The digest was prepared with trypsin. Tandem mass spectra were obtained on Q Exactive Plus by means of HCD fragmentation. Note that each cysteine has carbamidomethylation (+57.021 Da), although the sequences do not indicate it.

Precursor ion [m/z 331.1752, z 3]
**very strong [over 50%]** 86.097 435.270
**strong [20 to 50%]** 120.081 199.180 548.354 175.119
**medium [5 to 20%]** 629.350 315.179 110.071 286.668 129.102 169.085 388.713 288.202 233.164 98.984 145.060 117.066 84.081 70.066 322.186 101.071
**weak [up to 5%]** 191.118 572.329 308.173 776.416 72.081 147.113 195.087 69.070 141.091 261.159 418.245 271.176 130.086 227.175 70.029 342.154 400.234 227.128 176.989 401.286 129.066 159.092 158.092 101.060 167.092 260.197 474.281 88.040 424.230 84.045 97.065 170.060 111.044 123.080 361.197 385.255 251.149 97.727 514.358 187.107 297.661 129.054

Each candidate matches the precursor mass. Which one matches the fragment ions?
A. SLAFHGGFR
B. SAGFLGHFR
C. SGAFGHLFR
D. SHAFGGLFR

C
Matching the b and y ions to the spectrum gives 2 for A, 6 for B, 11 for C and 3 for D.

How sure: 0.99
Ions assigned:
86.097,immonium L/I
435.270,y3
120.081,immonium F
175.119,y1
629.350,y5
315.179,y5++
110.071,immonium H
286.668,y4++
388.713,y6++
233.164,internal-LF-CO
145.060,b2
117.066,a2
322.186,y2
101.071,internal-GA-CO
572.329,y4
308.173,internal-GHL
776.416,y6
195.087,internal-GH
261.159,internal-LF
418.245,y3-NH3
342.154,internal-FGH
129.066,internal-GA
158.092,y1-NH3
167.092,internal-GH-CO
424.230,y7++
251.149,internal-HL